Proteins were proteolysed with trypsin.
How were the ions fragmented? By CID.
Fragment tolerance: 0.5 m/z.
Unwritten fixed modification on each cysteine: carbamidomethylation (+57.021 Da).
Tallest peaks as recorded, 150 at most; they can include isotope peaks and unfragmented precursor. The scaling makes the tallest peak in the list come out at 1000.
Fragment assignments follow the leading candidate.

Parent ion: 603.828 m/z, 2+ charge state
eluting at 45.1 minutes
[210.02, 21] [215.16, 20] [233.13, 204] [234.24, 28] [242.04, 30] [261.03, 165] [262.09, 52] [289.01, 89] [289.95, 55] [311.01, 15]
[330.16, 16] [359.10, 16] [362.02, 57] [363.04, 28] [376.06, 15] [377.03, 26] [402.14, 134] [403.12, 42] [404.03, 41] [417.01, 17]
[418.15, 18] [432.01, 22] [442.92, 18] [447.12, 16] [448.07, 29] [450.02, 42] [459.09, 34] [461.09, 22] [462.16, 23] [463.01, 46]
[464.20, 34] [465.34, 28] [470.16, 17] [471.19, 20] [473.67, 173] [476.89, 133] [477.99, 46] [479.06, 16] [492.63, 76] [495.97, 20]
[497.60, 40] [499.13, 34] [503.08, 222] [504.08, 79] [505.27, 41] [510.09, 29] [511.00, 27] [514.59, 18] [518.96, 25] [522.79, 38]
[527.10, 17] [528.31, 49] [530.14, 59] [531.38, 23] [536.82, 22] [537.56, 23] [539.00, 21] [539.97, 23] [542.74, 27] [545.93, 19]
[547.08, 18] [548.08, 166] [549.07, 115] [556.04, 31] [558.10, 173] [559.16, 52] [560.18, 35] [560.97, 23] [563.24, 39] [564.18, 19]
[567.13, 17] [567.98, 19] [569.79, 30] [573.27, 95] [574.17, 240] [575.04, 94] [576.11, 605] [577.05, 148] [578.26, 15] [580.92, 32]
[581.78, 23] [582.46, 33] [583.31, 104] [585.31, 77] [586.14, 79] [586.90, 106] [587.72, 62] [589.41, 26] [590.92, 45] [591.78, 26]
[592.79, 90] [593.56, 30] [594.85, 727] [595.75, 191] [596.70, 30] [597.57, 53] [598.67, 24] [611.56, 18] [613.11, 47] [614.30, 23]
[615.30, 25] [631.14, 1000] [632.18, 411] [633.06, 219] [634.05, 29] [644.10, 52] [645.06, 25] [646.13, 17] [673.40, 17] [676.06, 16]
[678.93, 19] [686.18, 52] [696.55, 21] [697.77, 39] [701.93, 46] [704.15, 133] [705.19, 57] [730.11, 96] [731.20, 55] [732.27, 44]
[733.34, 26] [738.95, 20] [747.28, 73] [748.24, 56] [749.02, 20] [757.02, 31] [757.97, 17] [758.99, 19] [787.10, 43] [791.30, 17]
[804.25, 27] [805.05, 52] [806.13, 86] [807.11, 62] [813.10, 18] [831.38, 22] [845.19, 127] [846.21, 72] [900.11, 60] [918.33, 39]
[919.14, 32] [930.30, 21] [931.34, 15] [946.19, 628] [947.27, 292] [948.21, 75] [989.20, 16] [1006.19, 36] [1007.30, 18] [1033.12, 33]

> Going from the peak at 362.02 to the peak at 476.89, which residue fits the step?
A difference of 114.87 is observed; it matches aspartate (D), residue mass 115.03.

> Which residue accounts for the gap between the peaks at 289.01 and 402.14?
The difference is 113.13, which corresponds to leucine or isoleucine (L/I), residue mass 113.08.

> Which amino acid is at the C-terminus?
The residue is arginine (R).

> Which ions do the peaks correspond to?
631.14 y6, 594.85 precursor-H2O^2, 946.19 y9, 576.11 b5, 632.18 y6 M+1, 947.27 y9 M+1, 574.17 y5, 503.08 y4, 233.13 a2, 558.10 b5-H2O, 473.67 y9^2, 548.08 a5, 261.03 b2, 577.05 b5 M+1, 402.14 y3, 704.15 b7, 476.89 b4, 845.19 y8, 730.11 y7, 575.04 y5 M+1, 289.01 y2, 504.08 y4 M+1, 846.21 y8 M+1, 705.19 b7 M+1, 362.02 b3, 731.20 y7 M+1, 559.16 b5-H2O M+1, 686.18 b7-H2O, 613.11 y6-H2O, 477.99 b4 M+1, 403.12 y3 M+1, 918.33 b9, 459.09 b4-H2O, 614.30 y6-H2O M+1

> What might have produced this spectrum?
FITDVGATINR
Confidence in the match: high